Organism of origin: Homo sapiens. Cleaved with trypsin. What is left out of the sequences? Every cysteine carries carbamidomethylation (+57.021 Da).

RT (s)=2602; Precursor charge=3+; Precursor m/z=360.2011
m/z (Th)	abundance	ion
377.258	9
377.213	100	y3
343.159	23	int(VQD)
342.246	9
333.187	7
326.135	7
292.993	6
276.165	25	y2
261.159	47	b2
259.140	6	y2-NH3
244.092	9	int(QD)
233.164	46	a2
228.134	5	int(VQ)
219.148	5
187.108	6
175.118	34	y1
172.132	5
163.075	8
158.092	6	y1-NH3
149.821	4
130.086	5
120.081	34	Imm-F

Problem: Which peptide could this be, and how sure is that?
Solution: LFVQDVTTR
Confidence: 95%

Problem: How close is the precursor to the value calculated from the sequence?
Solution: We calculate m/z 360.2012, so the error is -0.4 ppm.

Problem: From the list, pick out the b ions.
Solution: b2.